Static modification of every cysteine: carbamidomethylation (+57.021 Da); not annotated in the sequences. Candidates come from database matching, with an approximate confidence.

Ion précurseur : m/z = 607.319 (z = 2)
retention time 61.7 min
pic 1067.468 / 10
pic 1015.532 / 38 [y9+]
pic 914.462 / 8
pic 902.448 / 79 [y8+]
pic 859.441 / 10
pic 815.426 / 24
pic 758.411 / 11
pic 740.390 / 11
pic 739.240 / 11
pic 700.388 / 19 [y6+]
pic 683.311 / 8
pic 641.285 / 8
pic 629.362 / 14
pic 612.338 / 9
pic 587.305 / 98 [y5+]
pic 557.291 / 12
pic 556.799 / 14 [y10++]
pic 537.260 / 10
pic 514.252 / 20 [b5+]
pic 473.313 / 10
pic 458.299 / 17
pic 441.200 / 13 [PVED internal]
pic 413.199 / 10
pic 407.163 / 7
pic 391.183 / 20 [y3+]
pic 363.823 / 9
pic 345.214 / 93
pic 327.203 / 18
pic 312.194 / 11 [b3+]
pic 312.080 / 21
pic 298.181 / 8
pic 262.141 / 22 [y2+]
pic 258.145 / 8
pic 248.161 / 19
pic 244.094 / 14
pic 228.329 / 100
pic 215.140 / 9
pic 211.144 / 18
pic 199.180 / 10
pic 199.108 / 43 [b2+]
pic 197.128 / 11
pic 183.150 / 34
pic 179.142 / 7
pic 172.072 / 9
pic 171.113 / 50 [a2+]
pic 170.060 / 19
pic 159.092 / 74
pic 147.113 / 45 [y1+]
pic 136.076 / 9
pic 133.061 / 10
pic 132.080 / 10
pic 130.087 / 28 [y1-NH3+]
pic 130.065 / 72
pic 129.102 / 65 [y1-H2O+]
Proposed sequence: TPLSDIPVEDK, probability 99%
Modifications: none; Molecular formula: C53H88N12O20; Share of listed intensity explained: 42%; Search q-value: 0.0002; Protein: Transferrin-binding protein B (tbpB_1, A0AAX2J1G0); Neutral mass: 1212.623 Da

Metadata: The sample material stems from Kingella kingae PYKK081. Proteomic identification of proteins in purified type IV pili from wild-type Kingella kingae strain KK03, used to find the minor pilins that make up the pilus. A single pilus preparation was analysed; the rest of the study used genetics, adherence, motility and transformation assays. The sample: strain: KK03; genotype: wild type; material: purified type IV pili; medium: chocolate agar. Digested with trypsin. The instrument in this experiment was Orbitrap Exploris 480.